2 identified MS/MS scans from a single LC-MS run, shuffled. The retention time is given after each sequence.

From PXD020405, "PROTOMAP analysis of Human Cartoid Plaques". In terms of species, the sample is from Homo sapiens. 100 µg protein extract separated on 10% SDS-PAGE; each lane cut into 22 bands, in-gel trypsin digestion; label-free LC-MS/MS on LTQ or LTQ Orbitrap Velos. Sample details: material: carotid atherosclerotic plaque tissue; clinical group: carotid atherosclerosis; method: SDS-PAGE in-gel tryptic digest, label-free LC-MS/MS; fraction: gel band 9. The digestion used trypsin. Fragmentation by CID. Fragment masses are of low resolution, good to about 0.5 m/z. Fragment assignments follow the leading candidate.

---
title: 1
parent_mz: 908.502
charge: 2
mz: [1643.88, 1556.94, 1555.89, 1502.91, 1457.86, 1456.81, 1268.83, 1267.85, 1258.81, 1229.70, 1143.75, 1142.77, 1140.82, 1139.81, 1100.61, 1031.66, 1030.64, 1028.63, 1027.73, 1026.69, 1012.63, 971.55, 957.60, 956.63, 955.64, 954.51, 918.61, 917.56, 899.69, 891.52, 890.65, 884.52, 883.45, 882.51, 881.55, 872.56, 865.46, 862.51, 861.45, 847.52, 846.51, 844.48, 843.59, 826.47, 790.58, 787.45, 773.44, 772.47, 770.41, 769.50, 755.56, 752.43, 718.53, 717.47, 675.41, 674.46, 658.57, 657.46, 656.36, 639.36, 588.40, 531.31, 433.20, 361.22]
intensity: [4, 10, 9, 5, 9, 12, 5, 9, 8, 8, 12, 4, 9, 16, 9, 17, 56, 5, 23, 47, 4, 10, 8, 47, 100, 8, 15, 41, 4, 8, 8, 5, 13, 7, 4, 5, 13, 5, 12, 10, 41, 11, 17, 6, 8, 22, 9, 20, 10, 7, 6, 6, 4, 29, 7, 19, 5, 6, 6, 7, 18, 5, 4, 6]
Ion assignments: 433.20 is y4; 674.46 is y6 +LQ; 787.45 is y7 +I; 955.64 is y9 +PA; 1026.69 is y10 +A; 1139.81 is y11 +L; 1267.85 is y12 +Q; 790.58 is b7; 861.45 is b8 +A; 1142.77 is b11 +PAI; 656.36 is y6-H2O; 769.50 is y7-H2O; 770.41 is y7-NH3; 531.31 is b5-H2O; 772.47 is b7-H2O; 843.59 is b8-H2O; 1012.63 is b10-NH3; 899.69 is parent-H2O^2; 675.41 is y6 M+1; 862.51 is b8 M+1; 956.63 is y9 M+1; 1027.73 is y10 M+1; 1140.82 is y11 M+1; 1268.83 is y12 M+1
Match: SVSQFQLAPAILQGQTK
Conf.: very high, 99%
Retention time: 113.2 min

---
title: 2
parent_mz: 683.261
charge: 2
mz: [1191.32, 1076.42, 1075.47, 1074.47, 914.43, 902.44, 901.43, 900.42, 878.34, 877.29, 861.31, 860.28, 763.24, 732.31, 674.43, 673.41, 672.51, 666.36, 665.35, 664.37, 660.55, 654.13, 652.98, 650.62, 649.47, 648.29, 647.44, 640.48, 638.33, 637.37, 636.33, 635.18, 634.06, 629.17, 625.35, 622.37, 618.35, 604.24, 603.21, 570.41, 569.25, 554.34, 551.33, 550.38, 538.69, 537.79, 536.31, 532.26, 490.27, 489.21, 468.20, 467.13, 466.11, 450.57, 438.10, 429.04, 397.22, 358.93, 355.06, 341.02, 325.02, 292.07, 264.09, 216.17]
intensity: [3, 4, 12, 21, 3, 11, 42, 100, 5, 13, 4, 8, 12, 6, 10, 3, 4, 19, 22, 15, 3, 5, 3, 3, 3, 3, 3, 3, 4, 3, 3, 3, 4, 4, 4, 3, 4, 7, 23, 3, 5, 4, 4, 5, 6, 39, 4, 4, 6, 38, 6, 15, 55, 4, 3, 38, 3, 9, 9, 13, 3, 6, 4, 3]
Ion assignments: 489.21 is y4; 603.21 is y5 +N; 732.31 is y6 +E; 900.42 is y8 +PA; 1074.47 is y9 +C[Propionamide]; 537.79 is y9^2; 292.07 is b2 +C[Carbamidomethyl]M; 466.11 is b3 +C[Propionamide]; 634.06 is b5 +PA; 763.24 is b6 +E; 877.29 is b7 +N; 1191.32 is b10 +PGC[Carbamidomethyl]; 860.28 is b7-NH3; 264.09 is a2; 438.10 is a3; 674.43 is parent-H2O^2; 467.13 is b3 M+1; 490.27 is y4 M+1; 604.24 is y5 M+1; 861.31 is b7-NH3 M+1; 878.34 is b7 M+1; 901.43 is y8 M+1; 1075.47 is y9 M+1
Match: C[Carbamidomethyl]MC[Propionamide]PAENPGC[Carbamidomethyl]R
Conf.: high, 90%
Retention time: 32.7 min